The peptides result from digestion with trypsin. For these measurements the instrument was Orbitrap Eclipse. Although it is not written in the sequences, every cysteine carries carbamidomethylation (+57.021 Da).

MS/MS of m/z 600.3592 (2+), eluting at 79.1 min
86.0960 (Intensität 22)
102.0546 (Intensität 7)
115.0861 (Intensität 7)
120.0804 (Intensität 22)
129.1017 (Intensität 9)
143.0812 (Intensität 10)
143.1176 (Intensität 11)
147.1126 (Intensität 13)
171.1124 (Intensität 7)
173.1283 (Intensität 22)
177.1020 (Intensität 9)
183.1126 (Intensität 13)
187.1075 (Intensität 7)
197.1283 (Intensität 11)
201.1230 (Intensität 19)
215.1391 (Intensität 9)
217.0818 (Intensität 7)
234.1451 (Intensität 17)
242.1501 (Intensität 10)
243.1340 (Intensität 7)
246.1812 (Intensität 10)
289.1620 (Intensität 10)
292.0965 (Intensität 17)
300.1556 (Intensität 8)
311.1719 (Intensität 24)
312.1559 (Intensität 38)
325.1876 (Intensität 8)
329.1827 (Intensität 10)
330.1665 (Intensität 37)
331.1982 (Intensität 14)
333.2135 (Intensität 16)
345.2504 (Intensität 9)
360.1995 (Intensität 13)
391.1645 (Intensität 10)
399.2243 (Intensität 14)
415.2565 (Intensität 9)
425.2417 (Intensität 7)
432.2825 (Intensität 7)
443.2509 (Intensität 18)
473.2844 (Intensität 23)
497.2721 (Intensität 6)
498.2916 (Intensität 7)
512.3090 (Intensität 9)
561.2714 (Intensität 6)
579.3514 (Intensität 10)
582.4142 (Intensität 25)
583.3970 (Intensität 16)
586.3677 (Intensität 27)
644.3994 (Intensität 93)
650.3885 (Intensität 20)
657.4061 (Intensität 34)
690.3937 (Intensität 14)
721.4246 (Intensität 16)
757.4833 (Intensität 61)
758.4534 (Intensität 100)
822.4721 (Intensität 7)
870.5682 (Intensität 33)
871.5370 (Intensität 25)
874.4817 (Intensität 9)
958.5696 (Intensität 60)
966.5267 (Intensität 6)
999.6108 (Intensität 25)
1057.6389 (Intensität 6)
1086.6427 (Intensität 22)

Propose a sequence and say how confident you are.
AAVSITAIIAGGR
Chance of being right: 99%

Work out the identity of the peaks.
  289.1620 y3
  360.1995 y4
  473.2844 y5
  586.3677 y6
  657.4061 y7
  758.4534 y8
  871.5370 y9
  958.5696 y10
  1057.6389 y11
  143.0812 b2
  242.1501 b3
  329.1827 b4
  311.1719 b4-18
  115.0861 a2
  86.0960 L/I immonium
Probably co-isolated: LSELIGIEVVK/2 at m/z 600.37, with y1 147.1126, b2 201.1230, y2 246.1812, b3 330.1665, y3 345.2504, b4 443.2509, y6 644.3994, y7 757.4833, y8 870.5682, y9 999.6108, y10 1086.6427